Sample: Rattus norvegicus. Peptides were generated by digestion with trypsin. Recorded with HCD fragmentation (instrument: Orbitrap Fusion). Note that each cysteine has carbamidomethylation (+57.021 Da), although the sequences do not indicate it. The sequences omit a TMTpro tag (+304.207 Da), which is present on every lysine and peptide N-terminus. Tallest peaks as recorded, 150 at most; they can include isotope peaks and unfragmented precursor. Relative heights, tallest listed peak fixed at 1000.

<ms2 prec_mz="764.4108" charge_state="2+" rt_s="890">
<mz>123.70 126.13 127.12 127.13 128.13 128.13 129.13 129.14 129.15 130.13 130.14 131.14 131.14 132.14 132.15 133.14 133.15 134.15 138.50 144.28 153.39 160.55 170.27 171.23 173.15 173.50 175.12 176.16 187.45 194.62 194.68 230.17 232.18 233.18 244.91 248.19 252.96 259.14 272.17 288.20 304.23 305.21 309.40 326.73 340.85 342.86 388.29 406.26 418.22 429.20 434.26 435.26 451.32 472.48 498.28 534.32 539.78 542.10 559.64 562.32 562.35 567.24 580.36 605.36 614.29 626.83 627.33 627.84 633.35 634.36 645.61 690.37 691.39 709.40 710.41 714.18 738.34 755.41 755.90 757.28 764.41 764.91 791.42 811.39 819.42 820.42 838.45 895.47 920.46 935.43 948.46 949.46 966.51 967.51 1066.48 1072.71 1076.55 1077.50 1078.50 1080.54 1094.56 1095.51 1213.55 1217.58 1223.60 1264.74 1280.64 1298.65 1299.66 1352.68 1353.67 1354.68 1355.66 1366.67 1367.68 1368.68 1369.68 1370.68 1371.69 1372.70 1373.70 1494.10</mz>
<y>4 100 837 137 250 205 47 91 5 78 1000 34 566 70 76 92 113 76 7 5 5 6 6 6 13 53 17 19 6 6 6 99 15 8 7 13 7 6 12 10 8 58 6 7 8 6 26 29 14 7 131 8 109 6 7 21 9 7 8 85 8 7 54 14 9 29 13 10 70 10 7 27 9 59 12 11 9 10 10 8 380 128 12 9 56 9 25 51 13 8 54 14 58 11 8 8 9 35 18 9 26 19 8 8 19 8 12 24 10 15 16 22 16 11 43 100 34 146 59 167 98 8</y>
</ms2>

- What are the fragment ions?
  - reporter ion, 130.14
- reporter ion, 127.12
- reporter ion, 131.14
- parent^2+, 764.41
- reporter ion, 128.13
- reporter ion, 128.13
- reporter ion, 127.13
- b1, 434.26
- parent^2+ isotope, 764.91
- reporter ion, 133.15
- y1, 451.32
- reporter ion, 126.13
- reporter ion, 133.14
- reporter ion, 129.14
- b2, 562.32
- reporter ion, 130.13
- reporter ion, 132.15
- reporter ion, 134.15
- b3, 633.35
- reporter ion, 132.14
- y3, 709.40
- y6, 966.51
- cleaved tag, 305.21
- b5, 819.42
- b6, 948.46
- y2, 580.36
- y5, 895.47
- reporter ion, 129.13
- b7, 1077.50
- reporter ion, 131.14
- a1, 406.26
- b4, 690.37
- y7, 1094.56
- y4, 838.45
- a2, 534.32
- b7 isotope, 1078.50
- a3, 605.36
- b6 isotope, 949.46
- a6, 920.46
- a5, 791.42
- y3 isotope, 710.41
- y6 isotope, 967.51
- b3 isotope, 634.36
- parent-NH3^2+, 755.90
- parent-H2O^2+, 755.41
- y7-H2O, 1076.55
- y3-H2O, 691.39
- b5 isotope, 820.42
- y2-H2O, 562.35
- b1 isotope, 435.26

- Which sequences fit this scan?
  EQAGEEEK - 99%

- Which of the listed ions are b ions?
  b1, b2, b3, b4, b5, b6 and b7.

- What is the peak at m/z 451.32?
  m/z 451.32 is labelled y1, which refers to the last residue (K), charge 1+.